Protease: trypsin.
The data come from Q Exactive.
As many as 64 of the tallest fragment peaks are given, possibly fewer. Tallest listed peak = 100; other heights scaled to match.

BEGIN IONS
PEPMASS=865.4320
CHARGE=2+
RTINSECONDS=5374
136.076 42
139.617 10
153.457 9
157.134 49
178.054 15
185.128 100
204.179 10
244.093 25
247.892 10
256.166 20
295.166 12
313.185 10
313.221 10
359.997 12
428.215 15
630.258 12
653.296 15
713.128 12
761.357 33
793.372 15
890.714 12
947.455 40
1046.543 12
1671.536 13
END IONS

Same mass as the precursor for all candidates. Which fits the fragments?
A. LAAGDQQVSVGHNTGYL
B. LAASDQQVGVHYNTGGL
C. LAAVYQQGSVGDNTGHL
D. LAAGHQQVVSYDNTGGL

A
A count of matched b and y ions gives 7 for A, 3 for B, 2 for C and 3 for D.

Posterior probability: 0.99
Fragment matches: imm(Y) 136.076, a_2 157.134, b_2 185.128, int DQ 244.093, b_3 256.166, y_2 295.166, b_4 313.185, b_5 428.215, y_7 761.357, y_9 947.455